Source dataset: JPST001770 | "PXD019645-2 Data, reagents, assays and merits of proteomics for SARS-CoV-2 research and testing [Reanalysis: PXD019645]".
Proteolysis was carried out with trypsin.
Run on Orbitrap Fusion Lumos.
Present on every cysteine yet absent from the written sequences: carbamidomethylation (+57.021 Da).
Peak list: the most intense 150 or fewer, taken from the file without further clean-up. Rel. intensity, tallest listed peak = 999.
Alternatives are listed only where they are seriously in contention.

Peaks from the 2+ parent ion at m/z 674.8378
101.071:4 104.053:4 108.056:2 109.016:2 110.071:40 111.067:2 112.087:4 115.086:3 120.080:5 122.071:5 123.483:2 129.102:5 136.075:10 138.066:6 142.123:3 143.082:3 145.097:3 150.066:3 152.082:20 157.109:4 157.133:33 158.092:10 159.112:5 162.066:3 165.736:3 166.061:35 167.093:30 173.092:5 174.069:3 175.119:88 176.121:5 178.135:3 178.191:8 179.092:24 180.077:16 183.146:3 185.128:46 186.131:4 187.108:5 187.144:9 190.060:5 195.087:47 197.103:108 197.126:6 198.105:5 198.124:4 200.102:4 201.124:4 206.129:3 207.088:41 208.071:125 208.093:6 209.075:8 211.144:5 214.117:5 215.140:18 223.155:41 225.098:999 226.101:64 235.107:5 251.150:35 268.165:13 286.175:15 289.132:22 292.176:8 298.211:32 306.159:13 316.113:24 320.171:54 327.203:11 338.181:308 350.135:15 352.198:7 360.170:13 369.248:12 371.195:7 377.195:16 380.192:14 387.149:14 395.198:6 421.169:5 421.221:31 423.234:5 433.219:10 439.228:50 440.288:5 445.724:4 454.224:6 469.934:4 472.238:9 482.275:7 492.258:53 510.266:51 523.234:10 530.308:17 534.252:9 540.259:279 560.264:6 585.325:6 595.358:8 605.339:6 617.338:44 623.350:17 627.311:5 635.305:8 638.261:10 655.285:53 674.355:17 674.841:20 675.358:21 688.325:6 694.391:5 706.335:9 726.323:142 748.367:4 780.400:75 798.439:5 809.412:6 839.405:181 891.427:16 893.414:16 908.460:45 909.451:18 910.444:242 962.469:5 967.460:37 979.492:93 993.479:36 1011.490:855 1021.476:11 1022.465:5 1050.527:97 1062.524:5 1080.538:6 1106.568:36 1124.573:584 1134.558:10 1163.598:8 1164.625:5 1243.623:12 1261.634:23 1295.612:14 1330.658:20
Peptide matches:
#1 SHITALADYAMR (99%)
Mods: none
Calculated mass: 1347.6605 Da
Measured neutral mass: 1347.661 Da
Residues whose order the peaks leave open: none
Peak labels:
y1	175.119
y2	306.159
y3	377.195
y4	540.259
y5	655.285
y6	726.323
y7	839.405
y8	910.444
y9	1011.490
y10	1124.573
y11	1261.634
b2	225.098
b3	338.181
b4	439.228
b5	510.266
b6	623.350
b7	694.391
b8	809.412
y1-H2O	157.109
y1-NH3	158.092
y2-NH3	289.132
y3-NH3	360.170
y4-NH3	523.234
y5-NH3	638.261
y8-NH3	893.414
y9-H2O	993.479
y10-H2O	1106.568
y11-H2O	1243.623
b2-H2O	207.088
b3-H2O	320.171
b4-H2O	421.221
b5-H2O	492.258
b6-H2O	605.339
a2	197.103
a6	595.358
precursor++	674.841
internal TA-CO	145.097
internal AL-CO	157.133
internal TA	173.092
internal AL	185.128
internal IT-CO	187.144
internal IT	215.140
internal HI-CO	223.155
internal YA	235.107
internal HI	251.150
internal ITA-H2O	268.165
internal ITA	286.175
internal ADY	350.135
internal HIT	352.198
internal ALAD	371.195
internal ADYA	421.169
internal HITA	423.234
imm. M	104.053
imm. H	110.071
imm. R-NH3	112.087
imm. Y	136.075
y1 iso1	176.121
internal AL iso1	186.131
a2 iso1	198.105
b2-H2O iso1	208.093
b2 iso1	226.101